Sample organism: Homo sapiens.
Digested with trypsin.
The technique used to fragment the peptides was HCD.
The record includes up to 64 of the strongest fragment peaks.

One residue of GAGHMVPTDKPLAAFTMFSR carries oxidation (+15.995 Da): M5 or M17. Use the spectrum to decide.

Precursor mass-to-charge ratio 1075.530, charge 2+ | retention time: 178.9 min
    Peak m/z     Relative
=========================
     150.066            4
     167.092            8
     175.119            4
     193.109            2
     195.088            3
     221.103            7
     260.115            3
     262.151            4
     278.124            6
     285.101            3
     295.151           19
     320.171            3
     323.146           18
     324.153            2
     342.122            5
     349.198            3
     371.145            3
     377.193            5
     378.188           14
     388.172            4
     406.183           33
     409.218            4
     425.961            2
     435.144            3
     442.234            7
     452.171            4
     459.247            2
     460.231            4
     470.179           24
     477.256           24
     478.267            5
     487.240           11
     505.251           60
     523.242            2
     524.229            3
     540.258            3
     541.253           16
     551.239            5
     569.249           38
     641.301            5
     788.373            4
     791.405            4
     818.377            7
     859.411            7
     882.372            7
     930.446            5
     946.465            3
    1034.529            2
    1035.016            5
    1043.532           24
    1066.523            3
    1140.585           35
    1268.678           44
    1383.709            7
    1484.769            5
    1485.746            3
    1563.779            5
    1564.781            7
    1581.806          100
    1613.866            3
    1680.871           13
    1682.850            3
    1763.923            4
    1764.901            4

The modification is placed on M5, which gives GAGHM(+15.99)VPTDKPLAAFTMFSR. A modification at M5 accounts for b6+ at 569.249, y11+ at 1268.678 and y14+ at 1581.806, whereas one at M17 does not.

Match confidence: 0.99
Interpreted peaks: 175.119 y1+, 262.151 y2+, 409.218 y3+, 540.258 y4+, 641.301 y5+, 788.373 y6+, 859.411 y7+, 930.446 y8+, 1043.532 y9+, 1140.585 y10+, 1268.678 y11+, 1383.709 y12+, 1581.806 y14+, 791.405 y14++, 1680.871 y15+, 323.146 b4+, 470.179 b5+, 569.249 b6+, 882.372 b9+, 1564.781 y14-NH3+, 406.183 b5-CH4SO+, 452.171 b5-H2O+, 505.251 b6-CH4SO+, 551.239 b6-H2O+, 818.377 b9-CH4SO+, 946.465 b10-CH4SO+, 295.151 a4+, 541.253 a6+, 1066.523 precursor-H2O++, 167.092 internal GH-CO, 195.088 internal GH, 285.101 internal HM(+15.99), 342.122 internal GHM(+15.99)